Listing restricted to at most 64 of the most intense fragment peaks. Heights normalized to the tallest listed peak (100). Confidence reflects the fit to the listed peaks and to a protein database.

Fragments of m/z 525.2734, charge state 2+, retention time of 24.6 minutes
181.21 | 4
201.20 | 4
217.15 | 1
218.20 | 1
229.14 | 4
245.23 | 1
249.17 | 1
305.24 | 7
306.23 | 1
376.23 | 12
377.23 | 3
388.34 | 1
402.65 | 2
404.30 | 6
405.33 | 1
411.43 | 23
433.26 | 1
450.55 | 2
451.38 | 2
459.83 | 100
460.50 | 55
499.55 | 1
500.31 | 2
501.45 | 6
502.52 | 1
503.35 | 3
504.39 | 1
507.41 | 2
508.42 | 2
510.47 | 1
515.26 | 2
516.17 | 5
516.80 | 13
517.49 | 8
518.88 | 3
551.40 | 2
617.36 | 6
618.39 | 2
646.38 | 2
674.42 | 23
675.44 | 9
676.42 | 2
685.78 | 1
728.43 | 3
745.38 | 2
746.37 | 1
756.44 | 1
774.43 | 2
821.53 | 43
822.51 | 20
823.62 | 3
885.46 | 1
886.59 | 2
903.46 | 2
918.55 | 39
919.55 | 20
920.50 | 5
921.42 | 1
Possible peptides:
- MPFGNVVSAK (very strong)
Modifications: none
Mass error: -5.0 ppm
Intensity explained: 69%
Taxon: Homo sapiens
Neutral mass: 1048.532 Da
Specificity: one end was not made by the enzyme
Marked peaks:
305.24,y3 +SAK
404.30,y4 +V
503.35,y5 +V
617.36,y6 +N
674.42,y7 +G
821.53,y8 +F
411.43,y8²⁺
918.55,y9 +P
459.83,y9²⁺
229.14,b2 +MP
376.23,b3 +F
745.38,b7
728.43,b7-NH3
377.23,b3 13C
405.33,y4 13C
504.39,y5 13C
675.44,y7 13C
746.37,b7 13C
822.51,y8 13C
919.55,y9 13C

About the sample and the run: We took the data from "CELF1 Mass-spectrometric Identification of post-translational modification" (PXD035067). Sampled organism(s): Homo sapiens. Experimental condition: strain: MCF-10A; material: cells, GFP-CELF1 immunoprecipitate gel band; genotype: overexpression of GFP-tagged wild-type CELF1; extract: trypsin digest. Enzyme: trypsin. Acquisition: CID on Orbitrap Fusion Lumos. MS2 resolution: low (0.5 m/z tolerance).